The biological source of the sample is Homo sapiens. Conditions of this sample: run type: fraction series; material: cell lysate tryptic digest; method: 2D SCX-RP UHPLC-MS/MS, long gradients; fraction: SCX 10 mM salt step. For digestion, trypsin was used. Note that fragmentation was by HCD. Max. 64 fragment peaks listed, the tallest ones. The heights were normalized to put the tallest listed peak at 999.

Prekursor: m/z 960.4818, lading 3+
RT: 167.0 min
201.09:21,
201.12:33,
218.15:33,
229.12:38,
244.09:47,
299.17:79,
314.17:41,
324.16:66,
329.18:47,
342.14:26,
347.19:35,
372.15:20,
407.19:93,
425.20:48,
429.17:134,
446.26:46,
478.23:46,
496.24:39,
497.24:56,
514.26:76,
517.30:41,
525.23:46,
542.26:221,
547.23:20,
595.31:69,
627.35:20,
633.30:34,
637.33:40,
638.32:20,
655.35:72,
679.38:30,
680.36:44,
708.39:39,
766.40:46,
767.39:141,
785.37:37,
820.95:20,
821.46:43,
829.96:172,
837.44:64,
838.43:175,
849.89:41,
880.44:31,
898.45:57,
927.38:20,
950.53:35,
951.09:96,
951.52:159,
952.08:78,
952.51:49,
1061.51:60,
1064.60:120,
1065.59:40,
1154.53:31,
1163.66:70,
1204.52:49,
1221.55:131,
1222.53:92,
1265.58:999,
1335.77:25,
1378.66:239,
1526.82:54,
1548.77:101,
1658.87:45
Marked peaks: 218.15 [y2 +AK], 347.19 [y3 +Q(deam)], 446.26 [y4 +V], 517.30 [y5 +A], 680.36 [y6 +Y], 767.39 [y7 +S], 838.43 [y8 +A], 951.52 [y9 +L], 1064.60 [y10 +L], 1163.66 [y11 +V], 1335.77 [y13 +TA], 1658.87 [y16 +PPE], 829.96 [y16++], 201.09 [b2 +EA], 314.17 [b3 +I], 785.37 [b7], 898.45 [b8 +I], 1061.51 [b9 +Y], 1221.55 [b10 +C(cam)], 201.12 [y2-NH3], 329.18 [y3-H2O], 820.95 [y16-H2O++], 638.32 [b6-H2O], 880.44 [b8-H2O], 1204.52 [b10-NH3], 324.16 [int(PPE)], 425.20 [int(PPET)], 496.24 [int(PPETA)], 595.31 [int(PPETAV)]
Interpretation: EAILNDEIYC(cam)PPETAVLLASYAVQ(deam)AK
Certainty: 99%
Not ruled out: none
Modified residues: carbamidomethylation on C10 and deamidation on Q24 | Molecular formula: C129H203N29O43S | Error: -2.6 ppm | Bonds covered: 17 of 25 | Source protein: Radixin (RDX, P35241)